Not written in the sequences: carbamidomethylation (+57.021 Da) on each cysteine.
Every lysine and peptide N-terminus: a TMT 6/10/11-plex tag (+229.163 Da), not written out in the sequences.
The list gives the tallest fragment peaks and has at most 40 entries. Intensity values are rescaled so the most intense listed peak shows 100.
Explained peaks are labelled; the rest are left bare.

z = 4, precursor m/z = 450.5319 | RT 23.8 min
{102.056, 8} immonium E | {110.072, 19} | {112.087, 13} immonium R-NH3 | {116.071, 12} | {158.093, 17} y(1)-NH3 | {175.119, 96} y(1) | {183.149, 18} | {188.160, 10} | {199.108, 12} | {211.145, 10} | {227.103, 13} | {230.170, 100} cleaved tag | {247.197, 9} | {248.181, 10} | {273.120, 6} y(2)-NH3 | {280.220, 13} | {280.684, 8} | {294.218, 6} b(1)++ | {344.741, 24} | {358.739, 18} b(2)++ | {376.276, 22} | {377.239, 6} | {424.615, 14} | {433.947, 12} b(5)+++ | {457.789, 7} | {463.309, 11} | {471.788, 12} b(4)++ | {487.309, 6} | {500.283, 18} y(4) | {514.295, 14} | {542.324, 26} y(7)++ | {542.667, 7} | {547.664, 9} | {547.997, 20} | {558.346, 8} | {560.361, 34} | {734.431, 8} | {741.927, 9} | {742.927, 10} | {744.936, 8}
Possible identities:
1) KEPEKPIDR - near certain, 99%
Formula: C72[13C]12H142N17[15N]3O22
Theoretical neutral mass: 1798.0921 Da
Matched intensity: 49%
Cleavages seen: 5 of 8
Stretches of unproven order: P3-E4, P6-D8

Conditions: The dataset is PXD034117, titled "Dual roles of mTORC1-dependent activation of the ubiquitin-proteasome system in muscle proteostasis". Organism(s): Mus musculus. The sample: material: skeletal muscle. The proteins were cleaved with trypsin. For these measurements the instrument was Q Exactive HF.